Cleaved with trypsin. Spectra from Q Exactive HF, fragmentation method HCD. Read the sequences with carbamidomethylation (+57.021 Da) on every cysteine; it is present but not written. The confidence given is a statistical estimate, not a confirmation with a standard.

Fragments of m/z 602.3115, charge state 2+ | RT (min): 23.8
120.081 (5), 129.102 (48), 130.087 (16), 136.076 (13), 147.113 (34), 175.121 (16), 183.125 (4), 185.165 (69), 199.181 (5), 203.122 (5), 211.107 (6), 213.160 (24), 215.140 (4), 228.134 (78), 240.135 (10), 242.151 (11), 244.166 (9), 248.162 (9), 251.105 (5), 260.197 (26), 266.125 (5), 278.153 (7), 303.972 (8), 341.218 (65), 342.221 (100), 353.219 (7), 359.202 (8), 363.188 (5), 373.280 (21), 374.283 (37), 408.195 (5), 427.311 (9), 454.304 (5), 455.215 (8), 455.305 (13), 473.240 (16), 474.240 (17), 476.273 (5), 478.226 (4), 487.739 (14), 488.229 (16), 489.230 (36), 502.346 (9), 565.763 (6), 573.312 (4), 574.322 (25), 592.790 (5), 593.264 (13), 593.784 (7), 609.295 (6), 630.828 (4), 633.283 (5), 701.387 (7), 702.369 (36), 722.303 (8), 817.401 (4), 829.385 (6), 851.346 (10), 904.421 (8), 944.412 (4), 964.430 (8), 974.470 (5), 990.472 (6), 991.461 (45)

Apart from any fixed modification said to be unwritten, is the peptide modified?
Yes. To be listed: deamidation on N9.

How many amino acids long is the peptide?
Number of residues: 11.

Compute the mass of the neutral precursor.
1202.608 Da, found by subtracting 1.00728 from the m/z and multiplying the difference by 2.

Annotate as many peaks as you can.
147.11: y1 +K; 248.16: y2 +T; 363.19: y3 +N(deam); 476.27: y4 +I; 702.37: y6 +PE; 817.40: y7 +D; 904.42: y8 +S; 991.46: y9 +S; 213.16: b2 +LV; 129.10: y1-H2O; 130.09: y1-NH3; 185.17: a2; 455.22: DPEI internal

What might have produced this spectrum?
LVSSDPEIN(deam)TK [0.99]

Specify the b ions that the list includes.
b2.

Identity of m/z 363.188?
m/z 363.188, ion y3, the last 3 residues (NTK), charge 1+.